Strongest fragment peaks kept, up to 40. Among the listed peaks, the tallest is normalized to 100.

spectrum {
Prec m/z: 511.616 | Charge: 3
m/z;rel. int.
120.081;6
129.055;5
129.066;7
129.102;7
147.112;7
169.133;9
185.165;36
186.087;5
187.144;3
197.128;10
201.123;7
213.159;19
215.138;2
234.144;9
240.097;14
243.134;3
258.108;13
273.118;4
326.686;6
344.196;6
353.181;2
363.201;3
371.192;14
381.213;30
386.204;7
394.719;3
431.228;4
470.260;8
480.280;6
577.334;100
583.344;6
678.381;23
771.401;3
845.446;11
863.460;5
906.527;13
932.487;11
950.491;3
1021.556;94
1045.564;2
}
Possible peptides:
#1 VLEQLSGQTPVFSK: 99%
Formula: C69H113N17O22
Monoisotopic mass: 1531.8246 Da
Backbone bonds with an ion: 10 of 13
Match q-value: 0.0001
Order taken from the database: V1-L2, E3-Q4, G7-Q8
Assignments:
ion	m/z
y5	577.334
a2	185.165
y3	381.213
y6	678.381
b2	213.159
int(EQ-H2O)	240.097
int(LEQ)	371.192
int(EQ)	258.108
y9-H2O	932.487
y8-H2O	845.446
int(PV)	197.128
y2	234.144
int(PV-CO)	169.133
b4	470.260
y1	147.112
int(LS)	201.123
y1-H2O	129.102
int(QLSG)	386.204
b5	583.344
imm. F	120.081
y4	480.280
int(PVF)	344.196
y8	863.460
int(GQ)	186.087
int(SGQ)	273.118
int(PVFS)	431.228
y9	950.491
y7-H2O++	394.719
int(LE)	243.134
y3-H2O	363.201
int(LEQ-H2O)	353.181
int(LE-CO)	215.138
y10-H2O	1045.564

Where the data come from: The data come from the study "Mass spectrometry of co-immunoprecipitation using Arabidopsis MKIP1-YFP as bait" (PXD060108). The sample was prepared from Arabidopsis thaliana. Sample conditions: strain: Col-0; extract: anti-YFP co-immunoprecipitate. Enzyme: trypsin. Note that the instrument was Q Exactive. The peak lists were processed by MaxQuant, which moves fragments of known charge to their 1+ m/z.